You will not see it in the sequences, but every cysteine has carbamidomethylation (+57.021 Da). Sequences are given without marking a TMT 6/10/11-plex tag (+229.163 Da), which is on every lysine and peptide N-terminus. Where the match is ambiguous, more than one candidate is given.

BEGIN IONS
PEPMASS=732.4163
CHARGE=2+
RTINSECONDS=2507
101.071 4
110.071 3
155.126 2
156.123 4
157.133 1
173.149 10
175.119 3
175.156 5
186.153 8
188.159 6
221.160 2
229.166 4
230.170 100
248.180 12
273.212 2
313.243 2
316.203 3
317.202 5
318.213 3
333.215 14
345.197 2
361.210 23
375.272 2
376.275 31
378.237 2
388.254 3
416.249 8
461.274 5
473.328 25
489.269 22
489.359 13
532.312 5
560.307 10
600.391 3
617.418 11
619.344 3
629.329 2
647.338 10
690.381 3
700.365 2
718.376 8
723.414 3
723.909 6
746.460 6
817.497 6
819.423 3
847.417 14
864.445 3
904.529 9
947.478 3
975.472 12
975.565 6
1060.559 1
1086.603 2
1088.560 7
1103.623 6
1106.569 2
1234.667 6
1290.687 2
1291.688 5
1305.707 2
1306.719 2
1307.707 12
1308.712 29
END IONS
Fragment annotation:
  376.275 y1 +K
  489.359 y2 +L
  617.418 y3 +Q
  746.460 y4 +E
  817.497 y5 +A
  904.529 y6 +S
  975.565 y7 +A
  1103.623 y8 +Q
  361.210 b1 +M
  489.269 b2 +Q
  560.307 b3 +A
  647.338 b4 +S
  718.376 b5 +A
  847.417 b6 +E
  975.472 b7 +Q
  1088.560 b8 +L
  600.391 y3-17
  1086.603 y8-17
  629.329 b4-18
  700.365 b5-18
  333.215 a1
  461.274 a2
  532.312 a3
  619.344 a4
  690.381 a5
  819.423 a6
  947.478 a7
  1060.559 a8
  723.414 prec-18^2
  723.909 prec-17^2
  101.071 imm Q
  230.170 whole tag
Top hit: MQASAEQLK
Confidence: almost certain
Other candidates: none close
Mods: only the fixed ones; Precursor error: -2.7 ppm; Matched intensity: 67%; Cleavages seen: 8 of 8; Measured neutral mass: 1462.818 Da; Residues whose order the peaks leave open: none

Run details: Protein cleavage by trypsin. Measured on Q Exactive (HCD).